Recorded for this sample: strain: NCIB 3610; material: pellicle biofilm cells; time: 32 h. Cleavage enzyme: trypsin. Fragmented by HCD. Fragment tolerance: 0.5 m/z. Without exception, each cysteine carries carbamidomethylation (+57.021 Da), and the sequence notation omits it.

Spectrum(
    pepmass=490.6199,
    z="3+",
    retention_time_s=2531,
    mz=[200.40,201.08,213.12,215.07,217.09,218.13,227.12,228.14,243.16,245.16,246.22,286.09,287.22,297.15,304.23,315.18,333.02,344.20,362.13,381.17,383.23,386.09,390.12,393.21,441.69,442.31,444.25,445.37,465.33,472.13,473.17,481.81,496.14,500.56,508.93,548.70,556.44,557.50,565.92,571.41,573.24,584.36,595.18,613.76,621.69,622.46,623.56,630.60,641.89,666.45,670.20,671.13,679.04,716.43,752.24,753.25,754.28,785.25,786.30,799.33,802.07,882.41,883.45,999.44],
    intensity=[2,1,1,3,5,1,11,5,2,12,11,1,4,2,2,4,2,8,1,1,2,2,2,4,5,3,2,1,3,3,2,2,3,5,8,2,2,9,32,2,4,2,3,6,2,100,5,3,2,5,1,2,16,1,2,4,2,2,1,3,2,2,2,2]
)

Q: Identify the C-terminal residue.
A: Arginine, i.e. R.

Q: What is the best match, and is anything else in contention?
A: LIINSIQDELRR (secure, 99%)

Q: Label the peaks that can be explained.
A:
- y10 2+, 622.46
- y9 2+, 565.92
- y11 2+, 679.04
- b2, 227.12
- y8 2+, 508.93
- y4 2+, 287.22
- y4, 573.24
- y7 2+, 465.33

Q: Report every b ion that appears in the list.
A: b2.